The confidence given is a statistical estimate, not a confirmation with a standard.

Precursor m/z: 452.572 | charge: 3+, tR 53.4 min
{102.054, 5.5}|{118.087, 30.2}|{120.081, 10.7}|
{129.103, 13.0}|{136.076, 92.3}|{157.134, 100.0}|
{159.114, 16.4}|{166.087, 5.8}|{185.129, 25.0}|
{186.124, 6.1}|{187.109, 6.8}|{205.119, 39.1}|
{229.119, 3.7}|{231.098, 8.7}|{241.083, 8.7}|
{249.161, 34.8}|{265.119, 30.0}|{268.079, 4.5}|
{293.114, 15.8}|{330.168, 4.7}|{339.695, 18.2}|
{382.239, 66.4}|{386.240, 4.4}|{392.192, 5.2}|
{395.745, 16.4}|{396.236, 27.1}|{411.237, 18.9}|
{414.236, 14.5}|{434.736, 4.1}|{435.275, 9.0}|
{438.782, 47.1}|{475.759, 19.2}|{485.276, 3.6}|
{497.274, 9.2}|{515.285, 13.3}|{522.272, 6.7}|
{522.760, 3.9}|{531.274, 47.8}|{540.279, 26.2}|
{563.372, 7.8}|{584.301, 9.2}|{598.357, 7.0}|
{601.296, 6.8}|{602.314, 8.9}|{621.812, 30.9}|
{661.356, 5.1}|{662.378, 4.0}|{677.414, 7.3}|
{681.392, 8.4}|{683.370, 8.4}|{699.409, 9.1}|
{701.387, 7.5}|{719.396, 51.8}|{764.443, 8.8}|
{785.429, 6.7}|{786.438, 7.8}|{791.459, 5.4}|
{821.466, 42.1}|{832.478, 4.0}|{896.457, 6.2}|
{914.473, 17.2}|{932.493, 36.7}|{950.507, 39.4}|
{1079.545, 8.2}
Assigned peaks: 166.087 is y1+ +F | 435.275 is y3+ +RL | 563.372 is y4+ +K | 677.414 is y5+ +N | 764.443 is y6+ +S | 821.466 is y7+ +G | 411.237 is y7++ | 950.507 is y8+ +E | 475.759 is y8++ | 1079.545 is y9+ +E | 540.279 is y9++ | 621.812 is y10++ +Y | 932.493 is y8-H2O+ | 531.274 is y9-H2O++ | 249.161 is a2+ | 102.054 is imm. E | 120.081 is imm. F | 136.076 is imm. Y
Match: LYEEGSNKRLF (0.99)
Formula: C61H94N16O19
Matched intensity: 38%
Backbone bonds with an ion: 9 of 10
Protein: Proteasome subunit alpha type-3 (PSMA3, P25788)
Taxon: Homo sapiens
Stretches of unproven order: R9-L10

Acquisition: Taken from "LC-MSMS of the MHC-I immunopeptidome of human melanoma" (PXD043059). Sample species: Homo sapiens. Conditions of this sample: extract: MHC class I immunoprecipitated peptides. No enzymatic digestion preceded the measurement of these peptides. Recorded on orbitrap.